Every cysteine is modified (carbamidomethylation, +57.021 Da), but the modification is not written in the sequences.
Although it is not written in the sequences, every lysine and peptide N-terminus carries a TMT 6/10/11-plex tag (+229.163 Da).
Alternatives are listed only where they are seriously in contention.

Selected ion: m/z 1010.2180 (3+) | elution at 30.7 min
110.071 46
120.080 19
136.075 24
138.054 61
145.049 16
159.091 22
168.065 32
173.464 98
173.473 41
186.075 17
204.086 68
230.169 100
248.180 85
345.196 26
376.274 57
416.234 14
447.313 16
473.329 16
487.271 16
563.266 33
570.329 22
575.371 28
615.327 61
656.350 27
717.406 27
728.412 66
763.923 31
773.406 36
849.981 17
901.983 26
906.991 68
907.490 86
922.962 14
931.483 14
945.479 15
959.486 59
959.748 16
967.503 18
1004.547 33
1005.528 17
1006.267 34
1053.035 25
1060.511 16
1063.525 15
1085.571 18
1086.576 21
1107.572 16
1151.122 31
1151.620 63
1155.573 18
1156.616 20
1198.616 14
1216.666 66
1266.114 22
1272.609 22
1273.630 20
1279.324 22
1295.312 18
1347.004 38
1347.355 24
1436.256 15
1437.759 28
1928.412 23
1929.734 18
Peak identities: y7 = 717.406, y12 = 1216.666, y20^2 = 1151.122, b1 +D = 345.196, b2 +A = 416.234, b3 +A = 487.271, b4 +Q = 615.327, b5 +I = 728.412, b13^2 = 906.991, b18^2 = 1156.616, precursor-17^3 = 1004.547, F immonium = 120.080, cleaved tag = 230.169, b13^2+i = 907.490, y20^2+i = 1151.620
What it could be:
1. DAAQIPESLKGEN(+0.98)GTEIVPFLAGGR 75%
2. another sequence or form 25%
Precursor neutral mass: 3027.632 Da

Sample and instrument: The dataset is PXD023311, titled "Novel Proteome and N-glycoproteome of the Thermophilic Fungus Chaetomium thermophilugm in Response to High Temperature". organism=Thermochaetoides thermophila. The sample: strain: CGMCC 3.17990; material: mycelium; medium: CCM medium; time: 3 days growth; temperature: 30, 50 and 55 °C mixed in one TMT set; fraction: 17. Digested with trypsin. The measurements used Q Exactive Plus as the mass spectrometer and HCD for fragmentation.